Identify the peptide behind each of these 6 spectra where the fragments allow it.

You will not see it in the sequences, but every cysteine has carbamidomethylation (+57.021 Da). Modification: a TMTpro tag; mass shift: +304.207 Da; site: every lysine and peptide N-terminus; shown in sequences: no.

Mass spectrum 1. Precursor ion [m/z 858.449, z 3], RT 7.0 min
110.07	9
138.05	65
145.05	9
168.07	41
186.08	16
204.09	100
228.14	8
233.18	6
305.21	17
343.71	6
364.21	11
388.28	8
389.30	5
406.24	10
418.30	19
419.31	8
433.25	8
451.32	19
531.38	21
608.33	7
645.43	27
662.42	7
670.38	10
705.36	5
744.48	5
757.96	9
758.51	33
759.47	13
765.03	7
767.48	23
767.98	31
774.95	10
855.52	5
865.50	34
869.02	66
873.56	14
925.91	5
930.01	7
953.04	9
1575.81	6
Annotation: [(451.32, "y1 +K"), (662.42, "y3 +PN"), (418.30, "b1 +L"), (531.38, "b2 +L"), (645.43, "b3 +N"), (758.51, "b4 +I"), (855.52, "b5-17"), (138.05, "oxonium HexNAc fragment"), (168.07, "oxonium HexNAc-2H2O"), (186.08, "oxonium HexNAc-H2O"), (204.09, "oxonium HexNAc"), (767.48, "Y0^2+"), (869.02, "Y1^2+"), (228.14, "internal-LN"), (305.21, "whole tag"), (767.98, "Y0^2+ M+1")]
Match: LLNINPNK carrying about 1038 Da of N-glycan of unsettled composition, taking the precursor as the M+1 isotope peak (confidence 90%)

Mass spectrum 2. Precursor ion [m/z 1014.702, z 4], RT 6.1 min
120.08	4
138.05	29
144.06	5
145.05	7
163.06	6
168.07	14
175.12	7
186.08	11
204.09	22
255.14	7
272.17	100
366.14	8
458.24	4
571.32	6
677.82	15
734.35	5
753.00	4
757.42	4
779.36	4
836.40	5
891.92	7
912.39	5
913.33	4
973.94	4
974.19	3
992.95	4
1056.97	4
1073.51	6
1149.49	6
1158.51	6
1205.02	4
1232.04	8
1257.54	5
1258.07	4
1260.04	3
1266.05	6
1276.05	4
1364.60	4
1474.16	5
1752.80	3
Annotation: none
Match: none found

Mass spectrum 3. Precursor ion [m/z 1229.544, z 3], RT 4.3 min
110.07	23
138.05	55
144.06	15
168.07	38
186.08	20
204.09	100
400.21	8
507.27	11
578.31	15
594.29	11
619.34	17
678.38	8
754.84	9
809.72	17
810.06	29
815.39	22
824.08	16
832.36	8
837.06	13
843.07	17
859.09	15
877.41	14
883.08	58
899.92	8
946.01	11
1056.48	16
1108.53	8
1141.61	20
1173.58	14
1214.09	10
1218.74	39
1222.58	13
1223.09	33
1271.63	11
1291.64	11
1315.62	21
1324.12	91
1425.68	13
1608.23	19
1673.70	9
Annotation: [(619.34, "y5"), (1108.53, "y9"), (507.27, "b2 +SD"), (578.31, "b3 +A"), (1173.58, "b9"), (832.36, "y14-17^2+"), (138.05, "oxonium HexNAc fragment"), (144.06, "oxonium HexNAc fragment"), (168.07, "oxonium HexNAc-2H2O"), (186.08, "oxonium HexNAc-H2O"), (204.09, "oxonium HexNAc"), (815.39, "Y0^3+"), (883.08, "Y1^3+"), (1222.58, "Y0^2+"), (1324.12, "Y1^2+"), (110.07, "imm H"), (1223.09, "Y0^2+ M+1")]
Match: SDAVSHTGNYTCEVTELTR, glycosylated (about 1241 Da of glycan, composition uncertain), taking the precursor as the M+1 isotope peak (confidence 90%)

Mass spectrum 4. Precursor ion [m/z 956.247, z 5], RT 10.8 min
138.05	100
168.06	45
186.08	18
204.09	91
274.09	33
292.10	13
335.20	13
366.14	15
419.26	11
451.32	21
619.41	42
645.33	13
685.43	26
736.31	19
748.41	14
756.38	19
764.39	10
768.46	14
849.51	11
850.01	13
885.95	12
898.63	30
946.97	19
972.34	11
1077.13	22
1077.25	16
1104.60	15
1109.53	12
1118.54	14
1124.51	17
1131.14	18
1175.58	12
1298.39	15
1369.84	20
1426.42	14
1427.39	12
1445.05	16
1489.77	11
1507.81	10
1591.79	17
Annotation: none
Match: no reliable match

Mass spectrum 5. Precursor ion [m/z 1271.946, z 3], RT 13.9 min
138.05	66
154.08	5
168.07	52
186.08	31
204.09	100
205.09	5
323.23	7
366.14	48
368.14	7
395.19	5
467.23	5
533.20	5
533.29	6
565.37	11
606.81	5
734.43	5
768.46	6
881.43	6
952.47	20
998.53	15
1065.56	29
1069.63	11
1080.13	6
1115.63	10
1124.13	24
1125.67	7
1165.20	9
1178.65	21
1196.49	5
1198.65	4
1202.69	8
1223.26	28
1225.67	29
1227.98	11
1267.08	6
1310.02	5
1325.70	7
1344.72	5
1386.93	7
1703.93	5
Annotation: [(565.37, "y2 +NK"), (1069.63, "y6"), (881.43, "b5"), (952.47, "b6 +A"), (1065.56, "b7 +L"), (1178.65, "b8 +I"), (1325.70, "b9 +F"), (138.05, "oxonium HexNAc fragment"), (168.07, "oxonium HexNAc-2H2O"), (186.08, "oxonium HexNAc-H2O"), (204.09, "oxonium HexNAc"), (366.14, "oxonium HexHexNAc"), (1124.13, "Y0^2+"), (1225.67, "Y1^2+")]
Match: MTQESALIFPFLNK carrying about 1566 Da of N-glycan of unsettled composition, taking the precursor as the M+1 isotope peak (confidence 90%)

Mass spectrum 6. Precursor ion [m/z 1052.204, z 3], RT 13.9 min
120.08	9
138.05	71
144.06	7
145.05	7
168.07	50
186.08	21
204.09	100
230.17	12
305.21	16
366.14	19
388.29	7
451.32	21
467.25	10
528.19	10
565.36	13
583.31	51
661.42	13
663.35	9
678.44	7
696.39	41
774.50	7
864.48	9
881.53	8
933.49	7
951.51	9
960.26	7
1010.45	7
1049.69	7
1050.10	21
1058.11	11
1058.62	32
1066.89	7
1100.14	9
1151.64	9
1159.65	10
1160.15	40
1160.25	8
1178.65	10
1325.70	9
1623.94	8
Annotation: [(451.32, "y1 +K"), (565.36, "y2 +N"), (678.44, "y3 +L"), (583.31, "b2 +YD"), (696.39, "b3 +L"), (864.48, "b5 +PA"), (951.51, "b6 +S"), (1178.65, "b8 +IN"), (1325.70, "b9 +F"), (661.42, "y3-17"), (774.50, "y4-17"), (933.49, "b6-18"), (138.05, "oxonium HexNAc fragment"), (144.06, "oxonium HexNAc fragment"), (168.07, "oxonium HexNAc-2H2O"), (186.08, "oxonium HexNAc-H2O"), (204.09, "oxonium HexNAc"), (366.14, "oxonium HexHexNAc"), (528.19, "oxonium Hex2HexNAc"), (1058.62, "Y0^2+"), (1160.15, "Y1^2+"), (120.08, "imm F"), (305.21, "whole tag")]
Match: YDLPASINFILNK plus an N-glycan near 1038 Da; its composition is open (confidence 90%)

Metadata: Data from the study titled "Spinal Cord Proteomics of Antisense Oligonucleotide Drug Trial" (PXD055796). Biological source: Homo sapiens. Protease: trypsin. Mass spectrometer: Orbitrap Astral. Fragmentation method: HCD.